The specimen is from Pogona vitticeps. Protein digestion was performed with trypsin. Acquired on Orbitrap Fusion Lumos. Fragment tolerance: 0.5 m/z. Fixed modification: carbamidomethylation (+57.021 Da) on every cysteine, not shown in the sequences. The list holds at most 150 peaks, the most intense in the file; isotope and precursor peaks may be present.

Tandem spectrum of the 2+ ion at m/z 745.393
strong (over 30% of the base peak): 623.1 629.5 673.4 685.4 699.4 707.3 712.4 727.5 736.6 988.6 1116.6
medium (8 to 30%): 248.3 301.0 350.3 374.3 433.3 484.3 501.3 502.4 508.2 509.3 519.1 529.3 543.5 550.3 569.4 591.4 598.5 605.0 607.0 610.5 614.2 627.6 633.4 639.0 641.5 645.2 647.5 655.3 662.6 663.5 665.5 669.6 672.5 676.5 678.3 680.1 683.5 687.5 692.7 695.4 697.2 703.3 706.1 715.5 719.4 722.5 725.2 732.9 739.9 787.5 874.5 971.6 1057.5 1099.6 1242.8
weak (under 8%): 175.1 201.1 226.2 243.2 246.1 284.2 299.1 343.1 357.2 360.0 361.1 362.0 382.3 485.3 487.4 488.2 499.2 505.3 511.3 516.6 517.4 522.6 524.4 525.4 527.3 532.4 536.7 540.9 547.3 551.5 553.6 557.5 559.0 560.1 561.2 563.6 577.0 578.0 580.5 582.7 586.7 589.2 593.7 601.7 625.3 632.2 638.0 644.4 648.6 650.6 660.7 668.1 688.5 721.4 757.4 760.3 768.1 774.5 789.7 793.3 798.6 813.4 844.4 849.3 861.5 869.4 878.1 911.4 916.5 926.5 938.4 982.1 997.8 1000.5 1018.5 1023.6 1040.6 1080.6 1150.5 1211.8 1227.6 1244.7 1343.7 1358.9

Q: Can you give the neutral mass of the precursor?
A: Using (m/z − 1.00728) × 2, the mass is 1488.771 Da.

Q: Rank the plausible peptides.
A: MNKQNSASPVGKTK (0.99)

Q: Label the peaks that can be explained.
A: 246.1 b2 | 248.3 y2 | 357.2 b3-17 | 374.3 b3 | 433.3 y4 | 484.3 b4-18 | 502.4 b4 | 529.3 b10^2 | 532.4 y5 | 623.1 y12^2 | 629.5 y6 | 672.5 b13^2 | 680.1 y13^2 | 685.4 b6-18 | 699.4 y7-17 | 703.3 b6 | 736.6 precursor-18^2 | 757.4 b7-17 | 774.5 b7 | 787.5 y8 | 844.4 b8-17 | 861.5 b8 | 874.5 y9 | 971.6 y10-17 | 988.6 y10 | 1040.6 b10-17 | 1057.5 b10 | 1099.6 y11-17 | 1116.6 y11 | 1242.8 b12 | 1244.7 y12 | 1343.7 b13

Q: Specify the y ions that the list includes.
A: y2, y4, y5, y6, y8, y9, y10, y11, y12 and y13.

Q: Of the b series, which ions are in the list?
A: b2, b3, b4, b6, b7, b8, b10, b12 and b13.

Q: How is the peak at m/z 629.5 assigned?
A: The identity of the m/z 629.5 peak is y6: the last 6 residues (PVGKTK), charge 1+.